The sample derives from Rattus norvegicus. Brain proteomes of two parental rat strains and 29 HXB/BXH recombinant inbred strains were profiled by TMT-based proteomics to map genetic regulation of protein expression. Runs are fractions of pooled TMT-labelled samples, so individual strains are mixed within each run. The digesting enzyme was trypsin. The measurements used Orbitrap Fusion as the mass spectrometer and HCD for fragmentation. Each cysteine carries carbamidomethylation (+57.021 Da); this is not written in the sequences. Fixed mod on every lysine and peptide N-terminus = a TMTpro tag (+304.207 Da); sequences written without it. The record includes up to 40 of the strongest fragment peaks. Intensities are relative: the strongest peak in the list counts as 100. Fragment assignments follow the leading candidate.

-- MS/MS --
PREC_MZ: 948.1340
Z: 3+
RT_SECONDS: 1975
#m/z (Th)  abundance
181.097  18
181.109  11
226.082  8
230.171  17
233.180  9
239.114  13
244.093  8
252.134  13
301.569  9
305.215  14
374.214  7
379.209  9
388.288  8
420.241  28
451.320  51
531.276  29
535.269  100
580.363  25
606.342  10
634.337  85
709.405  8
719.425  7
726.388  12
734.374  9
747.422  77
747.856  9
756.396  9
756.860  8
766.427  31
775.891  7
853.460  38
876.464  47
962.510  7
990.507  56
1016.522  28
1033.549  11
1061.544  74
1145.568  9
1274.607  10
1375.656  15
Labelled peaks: y1 +K = 451.320; y2 +E = 580.363; y3 +E = 709.405; y4 +G = 766.427; y5 +S = 853.460; y6 +Y = 1016.522; y7 +E = 1145.568; y8 +E = 1274.607; y9 +T = 1375.656; y10^2 +H = 756.860; b1 +D = 420.241; b2 +D = 535.269; b3 +V = 634.337; b4 +I = 747.422; b5 +E = 876.464; b6 +N = 990.507; b7 +A = 1061.544; b11^2 = 734.374; y10-H2O^2 = 747.856; b12-H2O^2 = 775.891; a3 = 606.342; a4 = 719.425; a6 = 962.510; a7 = 1033.549; EN-H2O internal = 226.082; HT internal = 239.114; EN internal = 244.093; tag ion = 305.215
Match: DDVIENAPTAHTEEYSGEEK (confidence 0.99)
Modifications: only the fixed ones; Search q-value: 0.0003; Precursor neutral mass: 2841.380 Da